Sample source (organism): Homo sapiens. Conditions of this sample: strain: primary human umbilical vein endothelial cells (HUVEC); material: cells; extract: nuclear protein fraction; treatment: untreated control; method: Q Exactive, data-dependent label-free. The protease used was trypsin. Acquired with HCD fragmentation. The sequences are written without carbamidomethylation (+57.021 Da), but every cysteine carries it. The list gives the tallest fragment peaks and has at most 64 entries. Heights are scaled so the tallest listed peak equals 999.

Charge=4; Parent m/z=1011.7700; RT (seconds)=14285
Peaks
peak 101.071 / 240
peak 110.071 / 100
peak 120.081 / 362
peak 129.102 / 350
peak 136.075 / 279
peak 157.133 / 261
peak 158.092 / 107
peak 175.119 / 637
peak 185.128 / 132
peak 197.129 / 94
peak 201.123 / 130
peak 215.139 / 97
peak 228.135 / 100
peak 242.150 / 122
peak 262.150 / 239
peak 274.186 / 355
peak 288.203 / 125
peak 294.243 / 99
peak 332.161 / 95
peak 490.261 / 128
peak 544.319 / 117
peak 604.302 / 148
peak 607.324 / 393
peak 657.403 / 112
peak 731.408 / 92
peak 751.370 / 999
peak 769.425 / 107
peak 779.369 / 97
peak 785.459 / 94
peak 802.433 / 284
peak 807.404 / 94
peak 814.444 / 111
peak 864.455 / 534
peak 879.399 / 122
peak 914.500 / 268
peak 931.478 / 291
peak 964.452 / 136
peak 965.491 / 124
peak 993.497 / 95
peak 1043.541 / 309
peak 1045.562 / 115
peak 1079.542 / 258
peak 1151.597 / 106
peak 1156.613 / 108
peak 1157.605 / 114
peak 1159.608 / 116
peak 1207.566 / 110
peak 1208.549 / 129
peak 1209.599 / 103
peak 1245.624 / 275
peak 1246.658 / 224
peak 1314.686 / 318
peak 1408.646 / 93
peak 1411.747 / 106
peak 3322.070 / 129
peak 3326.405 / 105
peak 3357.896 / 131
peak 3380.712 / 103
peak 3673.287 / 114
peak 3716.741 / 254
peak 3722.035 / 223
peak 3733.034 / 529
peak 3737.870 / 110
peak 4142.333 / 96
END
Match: ALINSVQQNREDILN[Deamidated]AGDKLTEVLEEANTLFNEVSR
Confidence in the match: very weak, 20%
Other candidates: ALIN[Deamidated]SVQQNREDILNAGDKLTEVLEEANTLFNEVSR - very weak, 20%; ALINSVQQN[Deamidated]REDILNAGDKLTEVLEEANTLFNEVSR - very weak, 15%; ALINSVQQNREDILNAGDKLTEVLEEANTLFNEVSR as its M+1 isotope - very weak, 10%; another sequence or form - very weak, 35%
Ion assignments under the best match:
mz,ion
175.119,y1
262.150,y2
490.261,y4
604.302,y5
751.370,y6
864.455,y7
965.491,y8
1079.542,y9
185.128,b2
158.092,y1-NH3
157.133,a2
101.071,imm. Q
120.081,imm. F